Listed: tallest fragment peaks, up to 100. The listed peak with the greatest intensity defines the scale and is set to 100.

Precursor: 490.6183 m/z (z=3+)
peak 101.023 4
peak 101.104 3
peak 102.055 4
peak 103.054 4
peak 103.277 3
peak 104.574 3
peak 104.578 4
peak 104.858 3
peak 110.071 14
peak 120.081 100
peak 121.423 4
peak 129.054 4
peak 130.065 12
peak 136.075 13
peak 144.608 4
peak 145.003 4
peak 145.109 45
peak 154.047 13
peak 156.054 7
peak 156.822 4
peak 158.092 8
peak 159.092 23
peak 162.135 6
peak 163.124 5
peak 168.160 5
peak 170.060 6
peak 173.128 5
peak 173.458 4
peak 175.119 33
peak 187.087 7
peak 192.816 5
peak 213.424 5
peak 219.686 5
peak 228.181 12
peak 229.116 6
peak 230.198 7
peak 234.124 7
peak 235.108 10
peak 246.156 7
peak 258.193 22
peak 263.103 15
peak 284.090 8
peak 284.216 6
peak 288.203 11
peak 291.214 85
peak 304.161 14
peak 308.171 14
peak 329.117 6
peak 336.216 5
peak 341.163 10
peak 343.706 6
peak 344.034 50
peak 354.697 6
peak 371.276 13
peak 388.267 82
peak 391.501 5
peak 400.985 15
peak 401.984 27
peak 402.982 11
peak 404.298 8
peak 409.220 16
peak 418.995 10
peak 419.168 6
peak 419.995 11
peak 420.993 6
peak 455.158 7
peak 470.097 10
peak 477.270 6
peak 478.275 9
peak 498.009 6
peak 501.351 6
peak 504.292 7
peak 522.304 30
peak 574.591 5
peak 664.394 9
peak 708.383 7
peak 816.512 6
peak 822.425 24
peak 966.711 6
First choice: (+144.10)-YTLWNFLPK(+144.10) (confidence 99%)
Molecular formula: C68[13C]6H108N14[15N]2O15
Explained intensity: 44%
Backbone bonds with an ion: 8 of 8
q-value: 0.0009
Organism: Mus musculus
Residues the ladder does not order: none
Fragment annotation:
  291.214 y1
  388.267 y2
  501.351 y3
  308.171 b1
  409.220 b2
  522.304 b3
  708.383 b4
  822.425 b5
  504.292 b3-H2O
  120.081 F immonium
  136.075 Y immonium
  159.092 W immonium
  145.109 whole tag

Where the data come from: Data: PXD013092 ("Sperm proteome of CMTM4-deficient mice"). The sample analysed here came from Mus musculus. Experimental condition: material: sperm; itraq mix: Cmtm4 knockout and wild type. Proteins were cut into peptides with trypsin. The instrument used was Q Exactive.